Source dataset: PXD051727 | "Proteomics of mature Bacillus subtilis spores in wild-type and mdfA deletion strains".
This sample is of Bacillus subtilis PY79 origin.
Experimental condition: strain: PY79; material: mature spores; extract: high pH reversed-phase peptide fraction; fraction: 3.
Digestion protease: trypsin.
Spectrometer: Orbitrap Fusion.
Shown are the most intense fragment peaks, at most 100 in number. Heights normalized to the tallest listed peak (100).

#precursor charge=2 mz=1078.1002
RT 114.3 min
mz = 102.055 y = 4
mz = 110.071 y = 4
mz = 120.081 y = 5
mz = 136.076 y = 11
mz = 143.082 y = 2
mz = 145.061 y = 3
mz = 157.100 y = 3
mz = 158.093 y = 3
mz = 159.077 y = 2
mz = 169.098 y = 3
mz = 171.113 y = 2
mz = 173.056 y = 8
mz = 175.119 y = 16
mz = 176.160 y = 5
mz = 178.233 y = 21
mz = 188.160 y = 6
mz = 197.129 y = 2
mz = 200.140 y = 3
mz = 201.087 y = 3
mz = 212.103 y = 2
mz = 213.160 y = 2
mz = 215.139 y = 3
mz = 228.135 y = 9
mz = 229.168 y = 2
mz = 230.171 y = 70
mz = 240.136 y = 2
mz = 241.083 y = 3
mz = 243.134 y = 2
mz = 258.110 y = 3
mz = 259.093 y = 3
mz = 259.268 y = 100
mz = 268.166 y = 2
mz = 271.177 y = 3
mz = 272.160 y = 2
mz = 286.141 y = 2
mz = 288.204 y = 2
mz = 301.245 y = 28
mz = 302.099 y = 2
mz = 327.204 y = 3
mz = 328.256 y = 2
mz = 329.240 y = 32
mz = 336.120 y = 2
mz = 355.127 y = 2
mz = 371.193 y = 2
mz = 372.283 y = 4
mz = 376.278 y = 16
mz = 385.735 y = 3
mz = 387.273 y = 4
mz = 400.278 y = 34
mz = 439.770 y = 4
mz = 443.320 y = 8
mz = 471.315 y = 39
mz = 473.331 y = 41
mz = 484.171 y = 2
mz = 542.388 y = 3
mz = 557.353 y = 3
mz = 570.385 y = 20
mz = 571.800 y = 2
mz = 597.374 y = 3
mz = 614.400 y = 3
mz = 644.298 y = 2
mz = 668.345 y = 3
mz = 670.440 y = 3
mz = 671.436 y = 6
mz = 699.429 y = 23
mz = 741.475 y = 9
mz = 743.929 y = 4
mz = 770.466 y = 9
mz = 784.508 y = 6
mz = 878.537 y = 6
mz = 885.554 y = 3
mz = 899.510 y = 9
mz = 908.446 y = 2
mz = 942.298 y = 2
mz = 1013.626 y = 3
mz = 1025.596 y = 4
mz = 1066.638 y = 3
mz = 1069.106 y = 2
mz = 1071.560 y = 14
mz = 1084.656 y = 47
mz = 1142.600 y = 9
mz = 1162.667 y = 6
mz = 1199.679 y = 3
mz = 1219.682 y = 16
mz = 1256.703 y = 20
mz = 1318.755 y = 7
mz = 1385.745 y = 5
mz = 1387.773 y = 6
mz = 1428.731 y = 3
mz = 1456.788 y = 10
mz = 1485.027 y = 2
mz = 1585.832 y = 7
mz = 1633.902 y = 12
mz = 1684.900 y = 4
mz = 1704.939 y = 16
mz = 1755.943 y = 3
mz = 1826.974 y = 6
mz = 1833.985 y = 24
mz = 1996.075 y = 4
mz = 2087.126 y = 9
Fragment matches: 175.119: y1 +R; 288.204: y2 +L; 387.273: y3 +V; 614.400: y5 +NI; 784.508: y7 +GI; 885.554: y8 +T; 1013.626: y9 +Q; 1084.656: y10 +A; 1199.679: y11 +D; 1256.703: y12 +G; 1385.745: y13 +E; 1456.788: y14 +A; 1585.832: y15 +E; 1684.900: y16 +V; 1755.943: y17 +A; 1826.974: y18 +A; 329.240: b1 +(tmt)-V; 400.278: b2 +A; 471.315: b3 +A; 570.385: b4 +V; 699.429: b5 +E; 770.466: b6 +A; 899.510: b7 +E; 1071.560: b9 +GD; 1142.600: b10 +A; 1428.731: b13 +QTG; 158.093: y1-NH3; 271.177: y2-NH3; 597.374: y5-NH3; 1066.638: y10-H2O; 301.245: a1; 372.283: a2; 443.320: a3; 542.388: a4; 671.436: a5; 1069.106: parent-H2O++; 143.082: int AA; 145.061: int GD-CO; 159.077: int TG; 171.113: int AV; 173.056: int GD; 200.140: int IN-CO; 201.087: int EA; 213.160: int IV; 228.135: int IN; 258.110: int AEG; 272.160: int TGI; 302.099: int EGD; 327.204: int NIV; 371.193: int AAVE; 102.055: E immonium; 230.171: whole tag
Rank 1: (tmt)-VAAVEAEGDAQTGINIVLR
How sure: 99%
Mods: a TMT 6/10/11-plex tag on the N-terminus
Formula: C90[13C]4H160N25[15N]O31
Calculated mass: 2154.1847 Da
Mass error: +0.5 ppm
Bond coverage: 17 of 18
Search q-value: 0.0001
Source protein: Chaperonin GroEL (groEL, P28598)
Location: 424-442
Organism: Bacillus subtilis